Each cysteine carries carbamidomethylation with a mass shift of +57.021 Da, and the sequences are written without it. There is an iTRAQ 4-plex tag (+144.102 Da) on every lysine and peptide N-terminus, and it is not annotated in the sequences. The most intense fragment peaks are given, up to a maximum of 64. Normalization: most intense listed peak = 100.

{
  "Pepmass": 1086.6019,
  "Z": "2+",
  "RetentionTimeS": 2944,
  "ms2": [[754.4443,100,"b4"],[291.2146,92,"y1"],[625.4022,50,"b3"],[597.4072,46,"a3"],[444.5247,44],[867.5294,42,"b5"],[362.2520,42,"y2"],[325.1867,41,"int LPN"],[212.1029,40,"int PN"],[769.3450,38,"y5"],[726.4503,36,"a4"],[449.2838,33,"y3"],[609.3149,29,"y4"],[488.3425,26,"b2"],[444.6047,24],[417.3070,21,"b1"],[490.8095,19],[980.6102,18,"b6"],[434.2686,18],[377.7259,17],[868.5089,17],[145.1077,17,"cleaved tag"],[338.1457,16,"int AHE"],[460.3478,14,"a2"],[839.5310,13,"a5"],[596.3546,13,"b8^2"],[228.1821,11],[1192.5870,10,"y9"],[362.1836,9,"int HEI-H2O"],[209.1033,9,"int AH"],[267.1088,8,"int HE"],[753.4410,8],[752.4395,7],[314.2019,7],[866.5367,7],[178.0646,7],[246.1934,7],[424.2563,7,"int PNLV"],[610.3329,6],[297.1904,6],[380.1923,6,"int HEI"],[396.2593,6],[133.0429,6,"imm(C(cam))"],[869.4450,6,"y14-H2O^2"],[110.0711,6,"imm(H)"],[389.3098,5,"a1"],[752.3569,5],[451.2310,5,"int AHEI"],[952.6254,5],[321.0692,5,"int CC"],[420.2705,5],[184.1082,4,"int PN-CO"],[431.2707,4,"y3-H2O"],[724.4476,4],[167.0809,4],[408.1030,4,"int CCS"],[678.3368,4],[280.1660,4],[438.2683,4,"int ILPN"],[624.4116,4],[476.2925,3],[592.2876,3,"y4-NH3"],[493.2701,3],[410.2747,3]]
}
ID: KAHEILPNLVCCSAK [0.99]
Modified residues: only the fixed ones
Molecular formula: C86[13C]9H162N25[15N]3O25S2
Matched intensity: 77%
Backbone bonds with an ion: 12 of 14
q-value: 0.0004
Protein's organism: Homo sapiens
Precursor neutral mass: 2171.189 Da
Residues the ladder does not order: P7-N8, L9-V10

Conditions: Taxon: Homo sapiens. The protease here was trypsin. Spectra were acquired on LTQ Orbitrap Velos.